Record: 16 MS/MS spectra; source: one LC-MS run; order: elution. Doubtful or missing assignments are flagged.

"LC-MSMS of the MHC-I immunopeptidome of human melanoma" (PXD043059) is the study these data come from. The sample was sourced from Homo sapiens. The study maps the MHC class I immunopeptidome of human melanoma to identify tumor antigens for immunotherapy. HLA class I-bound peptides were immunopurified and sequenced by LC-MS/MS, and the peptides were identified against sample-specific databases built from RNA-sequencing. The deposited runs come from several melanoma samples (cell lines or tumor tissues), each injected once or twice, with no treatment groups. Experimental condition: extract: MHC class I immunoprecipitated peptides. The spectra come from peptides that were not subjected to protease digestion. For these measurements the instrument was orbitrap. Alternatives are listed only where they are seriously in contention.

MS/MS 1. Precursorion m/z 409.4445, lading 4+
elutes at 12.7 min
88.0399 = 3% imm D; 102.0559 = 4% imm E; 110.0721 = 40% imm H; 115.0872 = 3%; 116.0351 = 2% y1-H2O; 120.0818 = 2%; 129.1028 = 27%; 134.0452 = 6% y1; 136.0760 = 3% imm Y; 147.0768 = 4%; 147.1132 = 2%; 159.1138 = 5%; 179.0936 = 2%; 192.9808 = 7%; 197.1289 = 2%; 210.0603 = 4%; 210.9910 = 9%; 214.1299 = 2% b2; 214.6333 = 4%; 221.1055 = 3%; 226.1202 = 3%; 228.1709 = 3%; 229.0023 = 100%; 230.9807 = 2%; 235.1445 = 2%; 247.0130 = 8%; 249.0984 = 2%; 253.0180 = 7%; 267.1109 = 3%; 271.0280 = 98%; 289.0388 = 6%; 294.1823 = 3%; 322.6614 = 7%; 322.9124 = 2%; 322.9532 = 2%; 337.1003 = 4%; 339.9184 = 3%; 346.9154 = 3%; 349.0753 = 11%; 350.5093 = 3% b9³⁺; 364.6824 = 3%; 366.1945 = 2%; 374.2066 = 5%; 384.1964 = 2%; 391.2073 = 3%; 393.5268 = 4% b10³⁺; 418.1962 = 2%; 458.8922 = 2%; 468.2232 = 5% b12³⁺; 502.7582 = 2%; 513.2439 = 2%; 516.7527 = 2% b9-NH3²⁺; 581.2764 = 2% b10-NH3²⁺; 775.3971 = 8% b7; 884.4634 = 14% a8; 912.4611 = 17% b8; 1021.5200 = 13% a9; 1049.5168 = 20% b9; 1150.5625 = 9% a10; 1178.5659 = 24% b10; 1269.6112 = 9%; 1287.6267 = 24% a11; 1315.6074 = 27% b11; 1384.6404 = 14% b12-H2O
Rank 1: RGGRQGYHHEHSVD
Confidence: more likely than not, 80%
Runners-up: none found

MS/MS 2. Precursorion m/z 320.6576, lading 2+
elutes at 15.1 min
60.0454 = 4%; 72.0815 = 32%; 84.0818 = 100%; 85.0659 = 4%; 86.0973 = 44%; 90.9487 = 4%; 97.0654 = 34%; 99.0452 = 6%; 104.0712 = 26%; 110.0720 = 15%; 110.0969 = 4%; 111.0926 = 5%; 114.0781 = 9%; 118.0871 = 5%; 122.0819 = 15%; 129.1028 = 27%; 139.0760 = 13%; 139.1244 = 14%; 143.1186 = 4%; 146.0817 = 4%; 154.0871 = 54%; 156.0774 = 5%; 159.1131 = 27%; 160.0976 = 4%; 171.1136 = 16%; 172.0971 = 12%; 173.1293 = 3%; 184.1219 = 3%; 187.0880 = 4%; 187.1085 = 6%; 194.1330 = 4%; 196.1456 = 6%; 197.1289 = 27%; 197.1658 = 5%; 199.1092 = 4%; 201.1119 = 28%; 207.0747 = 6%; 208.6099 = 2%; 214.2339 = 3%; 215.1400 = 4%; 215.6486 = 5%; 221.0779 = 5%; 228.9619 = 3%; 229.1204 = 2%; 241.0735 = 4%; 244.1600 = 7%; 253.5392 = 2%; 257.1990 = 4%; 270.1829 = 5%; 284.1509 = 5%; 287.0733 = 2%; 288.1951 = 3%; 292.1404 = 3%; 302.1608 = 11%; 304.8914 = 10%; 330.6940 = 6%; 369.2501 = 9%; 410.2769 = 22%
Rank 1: none found

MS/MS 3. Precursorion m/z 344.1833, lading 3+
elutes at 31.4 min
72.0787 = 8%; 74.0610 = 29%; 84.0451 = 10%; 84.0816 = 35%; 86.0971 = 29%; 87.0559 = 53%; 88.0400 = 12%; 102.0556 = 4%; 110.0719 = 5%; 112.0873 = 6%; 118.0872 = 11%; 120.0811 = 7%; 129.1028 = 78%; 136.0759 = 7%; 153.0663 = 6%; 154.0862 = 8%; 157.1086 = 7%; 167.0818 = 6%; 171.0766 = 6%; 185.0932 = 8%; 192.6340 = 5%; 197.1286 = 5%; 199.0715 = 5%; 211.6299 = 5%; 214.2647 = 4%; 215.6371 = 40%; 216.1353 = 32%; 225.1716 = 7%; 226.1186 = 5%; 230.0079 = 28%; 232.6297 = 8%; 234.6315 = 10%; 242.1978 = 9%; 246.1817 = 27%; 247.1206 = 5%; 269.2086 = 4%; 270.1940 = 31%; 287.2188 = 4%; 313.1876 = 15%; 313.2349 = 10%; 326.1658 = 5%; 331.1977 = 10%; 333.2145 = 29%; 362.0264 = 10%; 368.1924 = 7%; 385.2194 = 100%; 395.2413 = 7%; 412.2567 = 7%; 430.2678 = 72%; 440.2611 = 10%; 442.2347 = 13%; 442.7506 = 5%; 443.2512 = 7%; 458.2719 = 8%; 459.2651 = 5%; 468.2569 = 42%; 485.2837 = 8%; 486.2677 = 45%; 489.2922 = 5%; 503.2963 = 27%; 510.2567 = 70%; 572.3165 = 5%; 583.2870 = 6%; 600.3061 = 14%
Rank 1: not identified

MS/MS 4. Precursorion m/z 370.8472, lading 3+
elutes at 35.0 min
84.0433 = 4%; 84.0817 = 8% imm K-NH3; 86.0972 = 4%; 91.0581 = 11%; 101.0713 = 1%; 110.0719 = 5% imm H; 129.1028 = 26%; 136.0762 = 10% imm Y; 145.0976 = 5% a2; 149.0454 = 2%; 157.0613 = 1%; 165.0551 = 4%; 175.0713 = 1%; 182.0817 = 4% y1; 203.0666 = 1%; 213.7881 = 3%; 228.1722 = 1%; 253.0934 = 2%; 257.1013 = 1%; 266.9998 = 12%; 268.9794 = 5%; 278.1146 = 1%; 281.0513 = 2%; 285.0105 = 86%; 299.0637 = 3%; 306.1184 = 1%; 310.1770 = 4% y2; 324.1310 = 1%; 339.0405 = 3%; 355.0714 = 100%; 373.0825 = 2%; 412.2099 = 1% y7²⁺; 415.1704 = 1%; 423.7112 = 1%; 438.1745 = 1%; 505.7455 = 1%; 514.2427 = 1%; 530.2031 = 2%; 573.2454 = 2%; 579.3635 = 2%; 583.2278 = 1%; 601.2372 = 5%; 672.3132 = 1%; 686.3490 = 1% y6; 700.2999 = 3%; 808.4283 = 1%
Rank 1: TADHGGYVKY
Confidence: highly likely, 90%
Runners-up: none found

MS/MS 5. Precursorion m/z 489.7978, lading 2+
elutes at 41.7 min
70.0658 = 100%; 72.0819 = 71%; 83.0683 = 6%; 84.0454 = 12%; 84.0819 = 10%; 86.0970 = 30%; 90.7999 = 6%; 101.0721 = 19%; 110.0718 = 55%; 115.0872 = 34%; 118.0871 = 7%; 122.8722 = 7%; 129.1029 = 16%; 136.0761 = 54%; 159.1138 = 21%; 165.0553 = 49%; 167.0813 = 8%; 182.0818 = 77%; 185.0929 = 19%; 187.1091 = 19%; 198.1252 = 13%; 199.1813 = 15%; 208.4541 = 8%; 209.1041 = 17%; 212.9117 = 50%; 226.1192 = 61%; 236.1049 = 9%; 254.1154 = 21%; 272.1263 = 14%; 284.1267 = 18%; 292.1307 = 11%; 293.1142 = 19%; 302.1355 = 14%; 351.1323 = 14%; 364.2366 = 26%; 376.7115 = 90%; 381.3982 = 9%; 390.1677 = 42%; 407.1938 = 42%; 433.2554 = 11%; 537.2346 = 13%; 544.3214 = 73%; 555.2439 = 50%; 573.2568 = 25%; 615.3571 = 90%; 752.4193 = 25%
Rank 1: unknown

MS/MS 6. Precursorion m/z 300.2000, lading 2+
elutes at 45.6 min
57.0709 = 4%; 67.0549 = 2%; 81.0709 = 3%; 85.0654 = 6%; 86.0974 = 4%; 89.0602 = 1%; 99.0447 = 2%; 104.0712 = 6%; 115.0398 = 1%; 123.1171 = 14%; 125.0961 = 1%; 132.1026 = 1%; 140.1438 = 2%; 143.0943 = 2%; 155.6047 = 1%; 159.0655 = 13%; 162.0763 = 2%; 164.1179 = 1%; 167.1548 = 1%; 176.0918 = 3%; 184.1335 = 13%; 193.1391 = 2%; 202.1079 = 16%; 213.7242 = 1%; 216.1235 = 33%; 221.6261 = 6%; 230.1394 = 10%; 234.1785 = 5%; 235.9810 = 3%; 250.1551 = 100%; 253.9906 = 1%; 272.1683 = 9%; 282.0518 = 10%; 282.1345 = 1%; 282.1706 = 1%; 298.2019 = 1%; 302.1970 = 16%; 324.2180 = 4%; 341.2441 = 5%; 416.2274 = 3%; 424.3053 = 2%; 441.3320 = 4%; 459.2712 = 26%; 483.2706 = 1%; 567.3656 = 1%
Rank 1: unassigned

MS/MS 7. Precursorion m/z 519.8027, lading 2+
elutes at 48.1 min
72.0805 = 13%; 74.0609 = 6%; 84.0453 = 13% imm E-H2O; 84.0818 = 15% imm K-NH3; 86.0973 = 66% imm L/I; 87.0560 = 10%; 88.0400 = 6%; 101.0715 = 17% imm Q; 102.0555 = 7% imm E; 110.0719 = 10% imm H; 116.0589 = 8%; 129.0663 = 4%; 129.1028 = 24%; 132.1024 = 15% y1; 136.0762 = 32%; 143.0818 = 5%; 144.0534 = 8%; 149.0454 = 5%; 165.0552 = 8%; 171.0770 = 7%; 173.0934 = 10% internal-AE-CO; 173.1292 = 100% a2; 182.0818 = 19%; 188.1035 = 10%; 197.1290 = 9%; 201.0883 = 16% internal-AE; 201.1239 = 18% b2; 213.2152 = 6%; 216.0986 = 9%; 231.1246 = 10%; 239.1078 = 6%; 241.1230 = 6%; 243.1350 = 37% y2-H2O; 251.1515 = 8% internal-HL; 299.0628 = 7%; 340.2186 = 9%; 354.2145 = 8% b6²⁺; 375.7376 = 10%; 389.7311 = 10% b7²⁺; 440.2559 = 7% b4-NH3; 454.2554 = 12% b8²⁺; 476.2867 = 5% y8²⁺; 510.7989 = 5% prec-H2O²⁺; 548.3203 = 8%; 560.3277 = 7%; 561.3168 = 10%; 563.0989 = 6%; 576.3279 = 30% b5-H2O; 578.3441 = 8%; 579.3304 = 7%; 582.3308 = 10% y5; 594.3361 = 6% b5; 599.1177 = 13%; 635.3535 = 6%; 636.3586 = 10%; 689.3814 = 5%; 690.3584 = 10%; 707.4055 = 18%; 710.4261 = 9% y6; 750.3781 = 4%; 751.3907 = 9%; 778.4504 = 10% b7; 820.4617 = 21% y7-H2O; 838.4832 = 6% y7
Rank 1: SLQKHLAEL
Confidence: almost certain, 98%
Runners-up: none found

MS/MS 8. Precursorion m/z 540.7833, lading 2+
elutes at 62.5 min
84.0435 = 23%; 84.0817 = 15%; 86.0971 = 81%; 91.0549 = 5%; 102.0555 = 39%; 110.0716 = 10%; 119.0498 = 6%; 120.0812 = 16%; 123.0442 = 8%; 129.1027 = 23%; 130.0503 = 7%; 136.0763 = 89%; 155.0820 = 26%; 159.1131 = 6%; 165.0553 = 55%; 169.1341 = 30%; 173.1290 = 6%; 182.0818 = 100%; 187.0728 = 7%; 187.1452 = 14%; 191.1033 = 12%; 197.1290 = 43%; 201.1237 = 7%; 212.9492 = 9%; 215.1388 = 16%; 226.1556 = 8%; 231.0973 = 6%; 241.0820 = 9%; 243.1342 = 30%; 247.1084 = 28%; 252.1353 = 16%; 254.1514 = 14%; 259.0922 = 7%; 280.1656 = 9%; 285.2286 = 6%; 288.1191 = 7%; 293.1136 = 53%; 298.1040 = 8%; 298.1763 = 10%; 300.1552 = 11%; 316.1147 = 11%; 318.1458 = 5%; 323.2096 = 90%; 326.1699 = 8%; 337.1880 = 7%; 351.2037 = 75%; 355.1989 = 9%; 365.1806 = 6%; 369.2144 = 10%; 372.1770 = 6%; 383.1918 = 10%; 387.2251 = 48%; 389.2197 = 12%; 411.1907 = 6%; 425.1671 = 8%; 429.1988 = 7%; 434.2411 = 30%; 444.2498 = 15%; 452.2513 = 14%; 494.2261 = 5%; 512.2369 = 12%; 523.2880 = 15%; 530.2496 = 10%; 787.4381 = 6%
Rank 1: unknown

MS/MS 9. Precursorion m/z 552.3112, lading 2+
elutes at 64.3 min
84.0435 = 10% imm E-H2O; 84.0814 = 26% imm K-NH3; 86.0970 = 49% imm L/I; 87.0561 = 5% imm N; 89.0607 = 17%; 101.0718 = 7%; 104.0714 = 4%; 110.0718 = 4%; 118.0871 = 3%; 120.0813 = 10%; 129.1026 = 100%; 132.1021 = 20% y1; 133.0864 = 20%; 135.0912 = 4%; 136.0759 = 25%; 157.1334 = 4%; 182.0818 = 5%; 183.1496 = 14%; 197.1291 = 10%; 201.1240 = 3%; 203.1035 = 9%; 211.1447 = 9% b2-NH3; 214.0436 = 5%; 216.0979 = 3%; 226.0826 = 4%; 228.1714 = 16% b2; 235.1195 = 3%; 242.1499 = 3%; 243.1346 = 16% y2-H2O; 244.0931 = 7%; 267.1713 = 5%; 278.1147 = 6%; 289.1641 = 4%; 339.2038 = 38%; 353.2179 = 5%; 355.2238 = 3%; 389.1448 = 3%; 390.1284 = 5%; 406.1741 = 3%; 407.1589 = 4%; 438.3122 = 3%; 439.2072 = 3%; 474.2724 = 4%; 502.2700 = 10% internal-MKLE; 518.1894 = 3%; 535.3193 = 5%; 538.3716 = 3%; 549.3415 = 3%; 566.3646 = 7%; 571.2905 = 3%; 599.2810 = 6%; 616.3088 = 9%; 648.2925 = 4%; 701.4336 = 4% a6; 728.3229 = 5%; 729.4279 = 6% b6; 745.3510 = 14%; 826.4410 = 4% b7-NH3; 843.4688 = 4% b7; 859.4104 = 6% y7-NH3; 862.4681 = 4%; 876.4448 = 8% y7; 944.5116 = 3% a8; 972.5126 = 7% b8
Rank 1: KVMKLENEL
Confidence: more likely than not, 75%
Runners-up: none found

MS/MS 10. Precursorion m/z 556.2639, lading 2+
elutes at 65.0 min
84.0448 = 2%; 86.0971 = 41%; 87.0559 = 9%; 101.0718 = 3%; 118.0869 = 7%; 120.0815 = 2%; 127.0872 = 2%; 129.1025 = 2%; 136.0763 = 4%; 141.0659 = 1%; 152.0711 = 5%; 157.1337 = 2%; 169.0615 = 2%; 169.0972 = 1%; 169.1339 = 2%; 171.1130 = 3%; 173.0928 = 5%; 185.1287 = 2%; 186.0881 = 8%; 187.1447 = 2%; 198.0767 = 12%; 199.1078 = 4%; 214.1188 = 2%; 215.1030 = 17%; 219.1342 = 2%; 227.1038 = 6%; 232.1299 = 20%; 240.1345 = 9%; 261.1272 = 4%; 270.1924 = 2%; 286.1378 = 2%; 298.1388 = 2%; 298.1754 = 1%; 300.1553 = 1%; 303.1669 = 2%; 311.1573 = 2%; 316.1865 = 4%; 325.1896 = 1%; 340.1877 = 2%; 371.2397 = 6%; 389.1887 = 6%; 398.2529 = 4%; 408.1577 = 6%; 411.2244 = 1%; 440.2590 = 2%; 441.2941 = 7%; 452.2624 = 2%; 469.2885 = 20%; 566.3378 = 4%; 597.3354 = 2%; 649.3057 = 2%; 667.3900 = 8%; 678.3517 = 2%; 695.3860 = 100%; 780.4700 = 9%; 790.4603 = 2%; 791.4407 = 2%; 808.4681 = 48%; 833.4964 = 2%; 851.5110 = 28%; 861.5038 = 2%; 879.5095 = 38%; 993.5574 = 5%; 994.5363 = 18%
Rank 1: not identified

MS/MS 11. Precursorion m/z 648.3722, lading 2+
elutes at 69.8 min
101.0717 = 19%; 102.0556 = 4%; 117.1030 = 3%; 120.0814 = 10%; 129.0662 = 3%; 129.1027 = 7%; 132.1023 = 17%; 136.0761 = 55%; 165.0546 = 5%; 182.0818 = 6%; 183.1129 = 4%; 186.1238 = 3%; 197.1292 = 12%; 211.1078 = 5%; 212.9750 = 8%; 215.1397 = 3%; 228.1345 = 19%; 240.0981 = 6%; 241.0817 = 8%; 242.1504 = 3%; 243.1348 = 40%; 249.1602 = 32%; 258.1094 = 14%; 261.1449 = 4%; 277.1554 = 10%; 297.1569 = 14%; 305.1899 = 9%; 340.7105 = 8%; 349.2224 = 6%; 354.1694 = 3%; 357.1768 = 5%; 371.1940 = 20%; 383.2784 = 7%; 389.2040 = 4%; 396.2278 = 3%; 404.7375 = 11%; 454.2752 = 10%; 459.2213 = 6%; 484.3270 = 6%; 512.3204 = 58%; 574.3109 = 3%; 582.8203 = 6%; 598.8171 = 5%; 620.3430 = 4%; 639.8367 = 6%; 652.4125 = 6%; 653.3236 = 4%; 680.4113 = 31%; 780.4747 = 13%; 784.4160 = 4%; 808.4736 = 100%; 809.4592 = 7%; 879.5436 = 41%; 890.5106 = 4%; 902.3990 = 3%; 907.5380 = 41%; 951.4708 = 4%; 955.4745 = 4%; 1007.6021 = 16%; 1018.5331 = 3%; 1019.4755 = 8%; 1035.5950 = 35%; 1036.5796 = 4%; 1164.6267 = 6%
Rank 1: no peptide assigned

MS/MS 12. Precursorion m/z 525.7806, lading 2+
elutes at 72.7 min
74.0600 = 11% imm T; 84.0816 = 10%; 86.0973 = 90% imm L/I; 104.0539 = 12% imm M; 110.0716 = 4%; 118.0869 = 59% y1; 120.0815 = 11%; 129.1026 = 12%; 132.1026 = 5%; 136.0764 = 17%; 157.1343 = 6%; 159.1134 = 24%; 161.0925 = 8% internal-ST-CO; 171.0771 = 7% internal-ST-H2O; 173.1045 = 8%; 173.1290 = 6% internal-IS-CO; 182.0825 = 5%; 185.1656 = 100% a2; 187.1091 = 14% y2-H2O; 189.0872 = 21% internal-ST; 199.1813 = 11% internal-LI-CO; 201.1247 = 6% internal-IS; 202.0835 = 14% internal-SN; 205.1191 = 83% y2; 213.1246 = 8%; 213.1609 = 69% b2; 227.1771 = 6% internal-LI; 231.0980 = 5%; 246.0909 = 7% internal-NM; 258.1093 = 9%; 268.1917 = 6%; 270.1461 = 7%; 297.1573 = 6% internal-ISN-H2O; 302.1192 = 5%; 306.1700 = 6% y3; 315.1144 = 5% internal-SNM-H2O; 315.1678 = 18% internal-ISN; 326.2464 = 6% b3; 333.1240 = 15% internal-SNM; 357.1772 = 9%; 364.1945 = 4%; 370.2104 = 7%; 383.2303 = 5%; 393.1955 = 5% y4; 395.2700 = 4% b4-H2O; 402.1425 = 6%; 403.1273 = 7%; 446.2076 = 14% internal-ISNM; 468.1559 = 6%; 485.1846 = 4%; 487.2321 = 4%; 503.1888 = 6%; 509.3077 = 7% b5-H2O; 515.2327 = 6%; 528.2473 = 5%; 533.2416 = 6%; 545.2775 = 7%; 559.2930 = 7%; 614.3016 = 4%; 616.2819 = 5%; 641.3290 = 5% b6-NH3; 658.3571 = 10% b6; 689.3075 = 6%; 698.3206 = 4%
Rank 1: VLISNMSTSV
Confidence: highly likely, 95%
Runners-up: none found

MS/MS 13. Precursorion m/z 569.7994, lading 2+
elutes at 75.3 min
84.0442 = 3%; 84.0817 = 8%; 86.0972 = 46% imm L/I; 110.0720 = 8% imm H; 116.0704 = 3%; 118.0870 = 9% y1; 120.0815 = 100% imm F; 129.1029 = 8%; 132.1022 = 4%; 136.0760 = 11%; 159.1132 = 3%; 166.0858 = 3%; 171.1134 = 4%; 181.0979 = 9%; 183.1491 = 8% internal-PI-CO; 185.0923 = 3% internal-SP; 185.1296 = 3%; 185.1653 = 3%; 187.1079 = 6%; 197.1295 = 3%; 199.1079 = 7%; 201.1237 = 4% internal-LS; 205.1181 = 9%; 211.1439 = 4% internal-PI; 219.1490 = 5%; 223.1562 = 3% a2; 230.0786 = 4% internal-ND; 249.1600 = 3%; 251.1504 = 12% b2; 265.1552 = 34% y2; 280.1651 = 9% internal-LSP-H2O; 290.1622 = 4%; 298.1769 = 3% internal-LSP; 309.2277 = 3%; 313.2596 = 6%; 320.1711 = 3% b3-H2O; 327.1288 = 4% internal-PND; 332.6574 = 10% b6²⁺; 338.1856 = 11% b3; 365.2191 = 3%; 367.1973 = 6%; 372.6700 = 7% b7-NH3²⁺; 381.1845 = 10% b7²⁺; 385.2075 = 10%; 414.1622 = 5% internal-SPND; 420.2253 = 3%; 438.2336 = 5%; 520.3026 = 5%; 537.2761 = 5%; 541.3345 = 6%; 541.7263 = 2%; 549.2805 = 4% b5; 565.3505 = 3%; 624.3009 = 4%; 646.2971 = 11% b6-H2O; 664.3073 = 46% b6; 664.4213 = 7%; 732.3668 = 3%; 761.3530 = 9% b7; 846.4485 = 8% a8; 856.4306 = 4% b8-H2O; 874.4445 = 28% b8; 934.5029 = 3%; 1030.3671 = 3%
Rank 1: HLSPNDPIFV
Confidence: almost certain, 98%
Runners-up: none found

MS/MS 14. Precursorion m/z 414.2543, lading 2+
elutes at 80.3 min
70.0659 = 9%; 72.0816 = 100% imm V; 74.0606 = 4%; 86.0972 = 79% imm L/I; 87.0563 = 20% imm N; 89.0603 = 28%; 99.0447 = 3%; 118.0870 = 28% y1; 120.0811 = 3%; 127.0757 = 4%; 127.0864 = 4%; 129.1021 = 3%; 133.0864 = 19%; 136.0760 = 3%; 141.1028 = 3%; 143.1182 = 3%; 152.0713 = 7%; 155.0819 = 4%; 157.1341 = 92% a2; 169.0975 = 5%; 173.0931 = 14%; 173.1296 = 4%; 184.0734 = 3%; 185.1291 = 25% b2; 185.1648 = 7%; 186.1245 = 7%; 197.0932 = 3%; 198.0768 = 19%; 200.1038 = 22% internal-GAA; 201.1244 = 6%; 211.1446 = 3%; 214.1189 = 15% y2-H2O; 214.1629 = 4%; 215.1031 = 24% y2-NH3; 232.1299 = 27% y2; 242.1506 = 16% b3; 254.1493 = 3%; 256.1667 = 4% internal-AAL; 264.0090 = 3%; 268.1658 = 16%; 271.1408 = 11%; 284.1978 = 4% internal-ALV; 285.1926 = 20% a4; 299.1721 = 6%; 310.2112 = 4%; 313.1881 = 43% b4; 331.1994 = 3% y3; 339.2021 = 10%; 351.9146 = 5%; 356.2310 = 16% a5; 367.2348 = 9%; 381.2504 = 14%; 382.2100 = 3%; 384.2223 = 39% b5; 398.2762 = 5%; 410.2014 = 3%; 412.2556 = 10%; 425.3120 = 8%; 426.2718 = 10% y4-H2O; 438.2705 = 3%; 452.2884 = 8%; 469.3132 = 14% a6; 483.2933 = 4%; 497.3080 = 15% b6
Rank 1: ALGAALVNV
Confidence: highly likely, 95%
Runners-up: none found

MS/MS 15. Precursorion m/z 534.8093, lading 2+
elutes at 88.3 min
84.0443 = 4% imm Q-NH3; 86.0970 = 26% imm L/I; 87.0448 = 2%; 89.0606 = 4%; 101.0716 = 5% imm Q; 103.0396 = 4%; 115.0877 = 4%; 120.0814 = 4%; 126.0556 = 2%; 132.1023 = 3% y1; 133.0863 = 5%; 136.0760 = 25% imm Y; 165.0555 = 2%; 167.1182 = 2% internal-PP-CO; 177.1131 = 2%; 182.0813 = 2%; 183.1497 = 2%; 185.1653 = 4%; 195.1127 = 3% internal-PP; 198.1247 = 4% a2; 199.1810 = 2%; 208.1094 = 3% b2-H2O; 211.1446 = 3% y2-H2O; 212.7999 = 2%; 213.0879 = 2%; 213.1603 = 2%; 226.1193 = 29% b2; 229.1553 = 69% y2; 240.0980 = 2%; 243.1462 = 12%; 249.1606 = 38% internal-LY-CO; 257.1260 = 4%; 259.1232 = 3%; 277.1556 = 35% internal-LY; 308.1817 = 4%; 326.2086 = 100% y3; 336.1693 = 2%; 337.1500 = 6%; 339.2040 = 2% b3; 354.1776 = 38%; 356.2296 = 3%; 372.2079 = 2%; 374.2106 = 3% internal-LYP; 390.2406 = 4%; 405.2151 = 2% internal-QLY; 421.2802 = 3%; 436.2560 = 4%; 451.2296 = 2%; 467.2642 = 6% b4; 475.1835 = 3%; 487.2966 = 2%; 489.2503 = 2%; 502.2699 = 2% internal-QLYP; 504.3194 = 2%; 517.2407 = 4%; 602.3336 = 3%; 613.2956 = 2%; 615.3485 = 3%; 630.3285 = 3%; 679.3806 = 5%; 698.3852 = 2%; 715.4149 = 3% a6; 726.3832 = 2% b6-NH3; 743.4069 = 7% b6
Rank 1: PQLQLYPPI
Confidence: highly likely, 90%
Runners-up: none found

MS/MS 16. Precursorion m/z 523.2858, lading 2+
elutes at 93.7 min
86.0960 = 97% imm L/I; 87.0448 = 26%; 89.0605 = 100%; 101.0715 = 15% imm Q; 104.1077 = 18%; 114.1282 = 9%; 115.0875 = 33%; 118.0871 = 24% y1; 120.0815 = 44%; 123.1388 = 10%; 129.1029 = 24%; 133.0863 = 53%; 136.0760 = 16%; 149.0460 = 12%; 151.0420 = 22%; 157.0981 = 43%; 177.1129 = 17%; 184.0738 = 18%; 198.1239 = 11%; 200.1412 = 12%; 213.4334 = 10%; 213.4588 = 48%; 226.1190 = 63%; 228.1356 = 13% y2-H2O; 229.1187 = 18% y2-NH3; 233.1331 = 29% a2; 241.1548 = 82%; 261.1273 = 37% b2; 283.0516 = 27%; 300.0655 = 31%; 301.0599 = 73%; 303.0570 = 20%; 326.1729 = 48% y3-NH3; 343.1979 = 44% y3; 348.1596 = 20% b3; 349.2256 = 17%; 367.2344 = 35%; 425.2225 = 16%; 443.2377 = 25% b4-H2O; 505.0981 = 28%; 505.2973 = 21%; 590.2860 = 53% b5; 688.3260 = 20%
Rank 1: M(+15.99)ISLEIPQV
Confidence: highly likely, 90%
Runners-up: none found